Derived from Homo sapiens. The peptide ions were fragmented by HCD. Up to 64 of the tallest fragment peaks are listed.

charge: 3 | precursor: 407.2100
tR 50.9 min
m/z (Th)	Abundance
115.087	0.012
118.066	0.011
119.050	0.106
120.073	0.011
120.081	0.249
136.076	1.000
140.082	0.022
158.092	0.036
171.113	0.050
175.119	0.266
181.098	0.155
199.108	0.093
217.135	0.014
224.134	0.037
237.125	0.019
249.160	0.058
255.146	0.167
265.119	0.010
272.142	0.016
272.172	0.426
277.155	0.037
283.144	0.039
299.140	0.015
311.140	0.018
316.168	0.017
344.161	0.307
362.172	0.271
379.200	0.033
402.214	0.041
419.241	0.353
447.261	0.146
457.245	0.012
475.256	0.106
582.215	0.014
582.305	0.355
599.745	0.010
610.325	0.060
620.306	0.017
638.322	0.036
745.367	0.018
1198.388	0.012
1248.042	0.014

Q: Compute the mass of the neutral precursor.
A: 1218.608 Da; that is (m/z − 1.00728) times 3.

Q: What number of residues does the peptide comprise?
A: Length: 9 residues.

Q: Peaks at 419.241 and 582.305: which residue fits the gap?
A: Gap of 163.064 observed, consistent with residue mass 163.063 for tyrosine (Y).

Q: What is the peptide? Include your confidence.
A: PTYIYYFPR - very strong, 99%

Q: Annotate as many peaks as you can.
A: [(120.081, "immonium F"), (136.076, "immonium Y"), (158.092, "y1-17"), (171.113, "a2"), (175.119, "y1"), (181.098, "b2-18"), (199.108, "b2"), (237.125, "internal TY-28"), (249.160, "internal YI-28"), (255.146, "y2-17"), (265.119, "internal TY"), (272.172, "y2"), (277.155, "internal YI"), (283.144, "y4-17^2"), (311.140, "internal YF"), (344.161, "b3-18"), (362.172, "b3"), (402.214, "y3-17"), (419.241, "y3"), (447.261, "a4"), (457.245, "b4-18"), (475.256, "b4"), (582.305, "y4"), (610.325, "a5"), (620.306, "b5-18"), (638.322, "b5"), (745.367, "y5")]

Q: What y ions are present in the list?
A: y1, y2, y3, y4 and y5.

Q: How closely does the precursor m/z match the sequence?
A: Calc. m/z 407.2097, error +0.7 ppm.

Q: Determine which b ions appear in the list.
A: b2, b3, b4 and b5.

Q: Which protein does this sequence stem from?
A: Chromodomain-helicase-DNA-binding protein 1-like (CHD1L, Q86WJ1), residues 869 to 877.